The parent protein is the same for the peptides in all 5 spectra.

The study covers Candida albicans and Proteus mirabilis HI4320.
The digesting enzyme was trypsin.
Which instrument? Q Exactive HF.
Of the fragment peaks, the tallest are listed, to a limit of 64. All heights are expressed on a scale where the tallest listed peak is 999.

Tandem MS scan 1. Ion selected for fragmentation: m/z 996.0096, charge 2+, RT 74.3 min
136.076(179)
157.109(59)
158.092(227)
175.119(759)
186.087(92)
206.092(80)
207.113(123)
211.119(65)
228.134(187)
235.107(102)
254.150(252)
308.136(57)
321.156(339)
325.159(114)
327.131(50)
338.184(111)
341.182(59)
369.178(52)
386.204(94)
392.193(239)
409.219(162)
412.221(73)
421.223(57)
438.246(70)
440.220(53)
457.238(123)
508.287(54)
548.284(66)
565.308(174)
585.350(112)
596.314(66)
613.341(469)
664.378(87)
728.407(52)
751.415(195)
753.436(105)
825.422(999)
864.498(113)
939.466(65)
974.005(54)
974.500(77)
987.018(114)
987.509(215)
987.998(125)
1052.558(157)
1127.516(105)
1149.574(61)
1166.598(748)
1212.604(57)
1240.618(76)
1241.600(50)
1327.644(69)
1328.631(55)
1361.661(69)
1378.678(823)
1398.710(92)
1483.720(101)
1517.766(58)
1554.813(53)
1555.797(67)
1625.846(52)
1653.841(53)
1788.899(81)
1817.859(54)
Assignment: GTLNARPDNGMLSVGVAYR, 0.99
Labelled peaks:
- y1, 175.119
- y2, 338.184
- y3, 409.219
- y4, 508.287
- y5, 565.308
- y6, 664.378
- y7, 751.415
- y8, 864.498
- y10, 1052.558
- y11, 1166.598
- y13, 1378.678
- b4, 386.204
- b5, 457.238
- b6, 613.341
- b8, 825.422
- b9, 939.466
- b11, 1127.516
- b12, 1240.618
- b13, 1327.644
- b15, 1483.720
- b17, 1653.841
- y1-H2O, 157.109
- y1-NH3, 158.092
- y2-NH3, 321.156
- y3-NH3, 392.193
- y5-NH3, 548.284
- y11-NH3, 1149.574
- y13-NH3, 1361.661
- y14-NH3, 1517.766
- b3-H2O, 254.150
- b4-NH3, 369.178
- b5-NH3, 440.220
- b6-NH3, 596.314
- a6, 585.350
- a17, 1625.846
- precursor-H2O 2+, 987.018
- precursor-NH3 2+, 987.509
- int NA, 186.087
- int AY-CO, 207.113
- int LN, 228.134
- int AY, 235.107
- int PDN, 327.131
- immonium Y, 136.076

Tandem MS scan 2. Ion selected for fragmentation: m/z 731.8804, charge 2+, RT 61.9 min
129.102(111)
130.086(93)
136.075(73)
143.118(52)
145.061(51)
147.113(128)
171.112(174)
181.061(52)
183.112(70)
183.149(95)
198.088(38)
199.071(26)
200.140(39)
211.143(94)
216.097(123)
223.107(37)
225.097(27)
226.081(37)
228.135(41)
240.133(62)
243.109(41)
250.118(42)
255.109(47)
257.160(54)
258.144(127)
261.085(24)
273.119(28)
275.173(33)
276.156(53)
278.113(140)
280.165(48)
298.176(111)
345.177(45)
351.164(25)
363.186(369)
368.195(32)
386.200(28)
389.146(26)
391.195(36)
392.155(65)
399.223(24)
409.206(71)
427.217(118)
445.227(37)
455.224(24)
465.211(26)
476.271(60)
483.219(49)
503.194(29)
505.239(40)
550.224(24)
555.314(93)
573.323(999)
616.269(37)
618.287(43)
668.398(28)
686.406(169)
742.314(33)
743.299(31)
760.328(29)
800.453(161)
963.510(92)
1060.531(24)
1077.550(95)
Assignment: IGSQNYNLPLSEK, 0.99
Labelled peaks:
- y1, 147.113
- y2, 276.156
- y3, 363.186
- y4, 476.271
- y5, 573.323
- y6, 686.406
- y7, 800.453
- y8, 963.510
- y9, 1077.550
- b2, 171.112
- b3, 258.144
- b4, 386.200
- y1-H2O, 129.102
- y1-NH3, 130.086
- y3-H2O, 345.177
- y5-H2O, 555.314
- y6-H2O, 668.398
- y9-NH3, 1060.531
- b3-H2O, 240.133
- b4-H2O, 368.195
- b5-NH3, 483.219
- b7-NH3, 760.328
- a2, 143.118
- int GS, 145.061
- int LP-CO, 183.149
- int SQ-H2O, 198.088
- int NL-CO, 200.140
- int LP, 211.143
- int SQ, 216.097
- int NL, 228.135
- int QN, 243.109
- int NY-CO, 250.118
- int GSQ-H2O, 255.109
- int GSQ, 273.119
- int NY, 278.113
- int PLS-H2O, 280.165
- int PLS, 298.176
- int YNL, 391.195
- int NYN, 392.155
- int PLSE, 427.217
- int NYNL, 505.239
- immonium Y, 136.075

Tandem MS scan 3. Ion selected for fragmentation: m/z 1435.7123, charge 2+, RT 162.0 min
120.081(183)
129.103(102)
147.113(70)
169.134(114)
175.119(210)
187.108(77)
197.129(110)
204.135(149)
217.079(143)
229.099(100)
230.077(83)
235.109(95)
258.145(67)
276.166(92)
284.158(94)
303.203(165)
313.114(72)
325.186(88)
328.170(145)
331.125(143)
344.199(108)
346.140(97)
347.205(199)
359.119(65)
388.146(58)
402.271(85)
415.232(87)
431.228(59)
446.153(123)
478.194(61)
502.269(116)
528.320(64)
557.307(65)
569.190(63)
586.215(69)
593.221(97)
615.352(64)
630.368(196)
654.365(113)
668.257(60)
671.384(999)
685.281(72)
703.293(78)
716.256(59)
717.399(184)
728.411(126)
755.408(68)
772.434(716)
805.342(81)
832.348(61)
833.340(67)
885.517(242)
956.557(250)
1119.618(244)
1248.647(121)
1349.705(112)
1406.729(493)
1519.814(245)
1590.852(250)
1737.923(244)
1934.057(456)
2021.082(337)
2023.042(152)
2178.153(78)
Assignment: FSENDTGVSPVFALGTEYAITPNIATR, 0.99
Labelled peaks:
- y1, 175.119
- y2, 276.166
- y3, 347.205
- y6, 671.384
- y7, 772.434
- y8, 885.517
- y9, 956.557
- y10, 1119.618
- y12, 1349.705
- y13, 1406.729
- y14, 1519.814
- y15, 1590.852
- y16, 1737.923
- y18, 1934.057
- y19, 2021.082
- b2, 235.109
- b4, 478.194
- b5, 593.221
- y5-NH3, 557.307
- y7-NH3, 755.408
- b3-H2O, 346.140
- b8-H2O, 832.348
- b8-NH3, 833.340
- int PV-CO, 169.134
- int VS, 187.108
- int PV, 197.129
- int ND, 230.077
- int TGV, 258.145
- int SEN-H2O, 313.114
- int PNI, 325.186
- int SEN, 331.125
- int PVF, 344.199
- int END, 359.119
- int NDTG, 388.146
- int PVFA, 415.232
- int SPVF, 431.228
- int SEND, 446.153
- int PVFAL, 528.320
- immonium F, 120.081

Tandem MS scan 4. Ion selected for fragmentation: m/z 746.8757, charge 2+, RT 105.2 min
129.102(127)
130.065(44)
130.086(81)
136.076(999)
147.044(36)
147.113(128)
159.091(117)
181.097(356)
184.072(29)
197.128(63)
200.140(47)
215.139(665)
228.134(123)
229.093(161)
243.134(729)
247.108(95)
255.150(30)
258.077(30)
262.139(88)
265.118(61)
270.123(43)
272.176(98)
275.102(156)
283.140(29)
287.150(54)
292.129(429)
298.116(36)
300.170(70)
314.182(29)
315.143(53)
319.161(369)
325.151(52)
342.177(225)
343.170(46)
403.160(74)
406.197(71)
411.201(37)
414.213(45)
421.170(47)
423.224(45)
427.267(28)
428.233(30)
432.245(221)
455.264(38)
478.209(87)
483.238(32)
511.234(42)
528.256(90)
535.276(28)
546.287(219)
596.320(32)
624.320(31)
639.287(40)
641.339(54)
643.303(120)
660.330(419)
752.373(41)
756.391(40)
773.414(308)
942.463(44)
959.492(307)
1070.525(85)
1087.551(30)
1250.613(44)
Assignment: LEYQWINNIGDK, 0.99
Labelled peaks:
- y1, 147.113
- y2, 262.139
- y3, 319.161
- y4, 432.245
- y5, 546.287
- y6, 660.330
- y7, 773.414
- y8, 959.492
- y9, 1087.551
- y10, 1250.613
- b2, 243.134
- b3, 406.197
- y1-H2O, 129.102
- y1-NH3, 130.086
- y6-NH3, 643.303
- y7-NH3, 756.391
- y8-NH3, 942.463
- y9-NH3, 1070.525
- y9-H2O 2+, 535.276
- a2, 215.139
- int IN-CO, 200.140
- int IN, 228.134
- int NN, 229.093
- int WI-CO, 272.176
- int QW-CO, 287.150
- int YQ, 292.129
- int WI, 300.170
- int QW, 315.143
- int INN, 342.177
- int EYQ-H2O, 403.160
- int WIN, 414.213
- int EYQ, 421.170
- int INNI, 455.264
- int YQW, 478.209
- int WINN, 528.256
- immonium Y, 136.076
- immonium W, 159.091

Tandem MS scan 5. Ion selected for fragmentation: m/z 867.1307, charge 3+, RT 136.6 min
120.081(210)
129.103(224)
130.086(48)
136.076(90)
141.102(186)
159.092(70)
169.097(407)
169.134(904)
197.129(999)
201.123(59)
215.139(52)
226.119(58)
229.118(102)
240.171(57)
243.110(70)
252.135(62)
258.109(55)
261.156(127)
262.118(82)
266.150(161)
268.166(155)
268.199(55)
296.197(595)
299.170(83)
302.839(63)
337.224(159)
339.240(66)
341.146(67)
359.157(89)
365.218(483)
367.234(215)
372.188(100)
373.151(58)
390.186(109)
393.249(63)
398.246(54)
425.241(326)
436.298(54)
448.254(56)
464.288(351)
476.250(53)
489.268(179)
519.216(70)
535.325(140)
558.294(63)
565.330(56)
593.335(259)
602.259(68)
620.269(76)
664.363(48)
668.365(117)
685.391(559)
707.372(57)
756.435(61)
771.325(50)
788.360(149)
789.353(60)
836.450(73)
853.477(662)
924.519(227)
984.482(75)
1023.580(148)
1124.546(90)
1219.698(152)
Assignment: FNQETPAPVVEPAPVVAPAPVVENK, 0.99
Labelled peaks:
- y2, 261.156
- y4, 489.268
- y6, 685.391
- y7, 756.435
- y8, 853.477
- y9, 924.519
- y10, 1023.580
- y12, 1219.698
- b2, 262.118
- b4, 519.216
- b5, 620.269
- b7, 788.360
- b9, 984.482
- y1-H2O, 129.103
- y1-NH3, 130.086
- y3-H2O, 372.188
- y6-NH3, 668.365
- y8-NH3, 836.450
- b3-NH3, 373.151
- b5-H2O, 602.259
- b7-NH3, 771.325
- int PAP, 266.150
- int APV, 268.166
- int PVV, 296.197
- int QET-H2O, 341.146
- int QET, 359.157
- int PAPV, 365.218
- int APVV, 367.234
- int PVVE, 425.241
- int PAPVV, 464.288
- int PAPVVA, 535.325
- int PAPVVE, 593.335
- immonium F, 120.081

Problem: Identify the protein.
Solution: Outer membrane protein A (ompA, B4EVD6, Proteus mirabilis).

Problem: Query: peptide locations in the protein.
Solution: FSENDTGVSPVFALGTEYAITPNIATR (147-173), LEYQWINNIGDK (174-185), GTLNARPDNGMLSVGVAYR (186-204), FNQETPAPVVEPAPVVAPAPVVENK (205-229), IGSQNYNLPLSEK (280-292).

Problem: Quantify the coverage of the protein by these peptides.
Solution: 96 of its 362 residues (27%).